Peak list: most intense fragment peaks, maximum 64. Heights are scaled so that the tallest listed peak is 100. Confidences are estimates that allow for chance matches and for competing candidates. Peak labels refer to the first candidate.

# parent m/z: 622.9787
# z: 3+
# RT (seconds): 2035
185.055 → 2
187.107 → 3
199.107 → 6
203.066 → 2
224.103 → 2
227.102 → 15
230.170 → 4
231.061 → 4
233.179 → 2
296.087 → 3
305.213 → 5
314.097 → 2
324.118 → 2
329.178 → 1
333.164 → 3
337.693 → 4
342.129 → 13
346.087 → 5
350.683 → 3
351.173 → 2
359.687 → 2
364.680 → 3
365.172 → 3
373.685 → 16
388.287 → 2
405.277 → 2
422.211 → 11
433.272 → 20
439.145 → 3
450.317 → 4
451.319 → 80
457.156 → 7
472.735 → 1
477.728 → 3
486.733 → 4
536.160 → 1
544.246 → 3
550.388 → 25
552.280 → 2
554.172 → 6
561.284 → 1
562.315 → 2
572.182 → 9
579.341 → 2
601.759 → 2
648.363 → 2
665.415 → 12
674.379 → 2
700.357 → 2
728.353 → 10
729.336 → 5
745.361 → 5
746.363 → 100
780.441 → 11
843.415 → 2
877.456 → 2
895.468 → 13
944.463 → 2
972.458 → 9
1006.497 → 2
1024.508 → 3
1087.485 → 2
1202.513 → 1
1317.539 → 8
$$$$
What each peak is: 451.319 [y1+], 550.388 [y2+], 665.415 [y3+], 780.441 [y4+], 895.468 [y5+], 1024.508 [y6+], 561.284 [y7++], 433.272 [b1+], 562.315 [b2+], 746.363 [b4+], 843.415 [b5+], 972.458 [b6+], 1087.485 [b7+], 1202.513 [b8+], 1317.539 [b9+], 877.456 [y5-H2O+], 1006.497 [y6-H2O+], 552.280 [y7-H2O++], 728.353 [b4-H2O+], 729.336 [b4-NH3+], 405.277 [a1+], 944.463 [a6+], 185.055 [S[Dehydrated]D internal], 199.107 [PE-CO internal], 203.066 [DD-CO internal], 227.102 [PE internal], 231.061 [DD internal], 296.087 [ES[Dehydrated]D-H2O internal], 314.097 [ES[Dehydrated]D internal], 324.118 [DPE-H2O internal], 342.129 [DPE internal], 346.087 [DDD internal], 457.156 [DPED internal], 572.182 [PEDDD internal], 305.213 [cleaved tag]
Best candidate: [TMTpro]-QES[Dehydrated]DPEDDDVK[TMTpro]
Est. probability: 80%
Alternative assignments: [TMTpro]-QESD[Dehydrated]PEDDDVK[TMTpro] (confidence 5%)
Positional isomers that this scan does not fully resolve.
Source protein: Pinin (PNN, Q9H307); Protein positions: 98-108; Protein's organism: Homo sapiens; Precursor neutral mass: 1865.914 Da

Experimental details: organism=Homo sapiens. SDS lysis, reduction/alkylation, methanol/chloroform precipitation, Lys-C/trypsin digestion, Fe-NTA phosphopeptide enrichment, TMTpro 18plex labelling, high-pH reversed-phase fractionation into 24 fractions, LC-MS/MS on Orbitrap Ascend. Recorded for this sample: run type: fraction series; extract: Fe-NTA phosphopeptide enrichment; fraction: 17. Enzyme used for proteolysis: trypsin. Measured on Orbitrap Ascend (HCD).